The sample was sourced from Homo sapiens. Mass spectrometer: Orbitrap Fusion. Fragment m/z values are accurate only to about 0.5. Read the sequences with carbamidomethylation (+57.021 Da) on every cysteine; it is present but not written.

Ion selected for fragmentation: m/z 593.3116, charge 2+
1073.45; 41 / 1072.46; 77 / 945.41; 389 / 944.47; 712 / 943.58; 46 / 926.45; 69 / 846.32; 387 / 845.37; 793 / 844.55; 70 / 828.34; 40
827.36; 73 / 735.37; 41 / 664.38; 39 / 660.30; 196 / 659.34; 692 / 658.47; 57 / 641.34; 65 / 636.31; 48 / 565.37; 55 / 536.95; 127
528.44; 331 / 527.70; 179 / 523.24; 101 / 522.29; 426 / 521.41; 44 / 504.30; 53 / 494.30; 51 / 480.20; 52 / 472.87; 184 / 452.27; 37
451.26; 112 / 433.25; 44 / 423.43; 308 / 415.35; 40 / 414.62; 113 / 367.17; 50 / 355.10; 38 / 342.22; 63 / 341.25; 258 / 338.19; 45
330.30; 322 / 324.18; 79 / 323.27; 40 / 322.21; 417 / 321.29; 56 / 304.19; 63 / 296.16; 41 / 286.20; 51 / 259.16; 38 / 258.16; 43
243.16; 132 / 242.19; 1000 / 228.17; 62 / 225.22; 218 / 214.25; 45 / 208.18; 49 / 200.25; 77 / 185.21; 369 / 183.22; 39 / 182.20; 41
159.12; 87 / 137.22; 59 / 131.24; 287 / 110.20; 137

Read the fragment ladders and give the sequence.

The precursor at m/z 593.3116 with charge 2+ has a neutral mass of 1184.609 Da.

y ladder (C-terminus first), start = water + proton (19.018):
y ion 185.21: +166.19 = a gap, not read here
y ion 322.21: +137.00 = H
y ion 451.26: +129.05 = E
y ion 522.29: +71.03 = A
y ion 659.34: +137.05 = H
y ion 845.37: +186.03 = W
y ion 944.47: +99.10 = V
The whole peptide (MH+) lies 241.15 above the last y ion, matching a gap that may be K/Q + L/I (this step gives no order)

b series, N-terminal end first, starting from the mass of a proton (1.007):
b2 242.19: +241.18 = a gap that may be K/Q + L/I (this step gives no order)
b3 341.25: +99.06 = V
b5 664.38: +323.13 = a gap that may be C(+57.02) + Y, or H + W (this step gives no order)
b6 735.37: +70.99 = A
Between the last b ion and the whole peptide (MH+ - H2O): 432.24 = a gap, not read here

Together the steps give [gap 241.18]VWHAEH[gap 166.19], with each open stretch written as its mass.

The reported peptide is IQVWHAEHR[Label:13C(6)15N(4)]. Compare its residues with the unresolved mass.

IQ accounts for the 241.18 gap (calc. 241.143).
R[Label:13C(6)15N(4)] accounts for the 166.19 gap (calc. 166.109).
The peptide's calculated mass is 1184.608 Da.

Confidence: 99%
Ion assignments:
y1: 185.21
y2: 322.21
y3: 451.26
y4: 522.29
y5: 659.34
y5²⁺: 330.30
y6: 845.37
y6²⁺: 423.43
y7: 944.47
y7²⁺: 472.87
y8²⁺: 536.95
b2: 242.19
b3: 341.25
b5: 664.38
b6: 735.37
y2-H2O: 304.19
y3-H2O: 433.25
y4-H2O: 504.30
y5-H2O: 641.34
y6-H2O: 827.36
y7-H2O: 926.45
y8-H2O²⁺: 527.70
b2-NH3: 225.22
b3-NH3: 324.18
a2: 214.25
immonium H: 110.20
immonium W: 159.12
y3 isotope: 452.27
y4 isotope: 523.24
y5 isotope: 660.30
y6 isotope: 846.32
y7 isotope: 945.41